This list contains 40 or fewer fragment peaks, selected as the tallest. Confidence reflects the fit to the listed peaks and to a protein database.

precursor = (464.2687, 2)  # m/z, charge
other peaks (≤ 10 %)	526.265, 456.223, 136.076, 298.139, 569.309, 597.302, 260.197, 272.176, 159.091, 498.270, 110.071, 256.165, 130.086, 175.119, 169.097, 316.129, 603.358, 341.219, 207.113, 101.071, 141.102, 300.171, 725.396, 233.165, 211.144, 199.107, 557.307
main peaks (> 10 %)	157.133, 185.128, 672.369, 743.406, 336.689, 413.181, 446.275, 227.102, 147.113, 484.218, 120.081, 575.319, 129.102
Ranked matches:
- ALAPEWIK: 99%
Elemental formula: C45H70N10O11
Error: +0.3 ppm
Observed mass: 926.523 Da
Residues whose order the peaks leave open: A1-L2
Peaks accounted for:
- 147.113: y1 +K
- 260.197: y2 +I
- 446.275: y3 +W
- 575.319: y4 +E
- 672.369: y5 +P
- 336.689: y5^2
- 743.406: y6 +A
- 185.128: b2 +AL
- 256.165: b3 +A
- 129.102: y1-H2O
- 130.086: y1-NH3
- 557.307: y4-H2O
- 725.396: y6-H2O
- 157.133: a2
- 141.102: internal AP-CO
- 169.097: internal AP
- 199.107: internal PE-CO
- 227.102: internal PE
- 272.176: internal WI-CO
- 298.139: internal APE
- 300.171: internal WI
- 316.129: internal EW
- 413.181: internal PEW
- 484.218: internal APEW
- 526.265: internal PEWI
- 159.091: imm. W

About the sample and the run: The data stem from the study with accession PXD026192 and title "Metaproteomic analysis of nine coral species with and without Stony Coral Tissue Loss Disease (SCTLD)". Conditions of this sample: organism: Dichocoenia stokesii; material: coral nubbin (tissue with skeleton). Enzyme used for proteolysis: trypsin. Acquired on Orbitrap Fusion Lumos.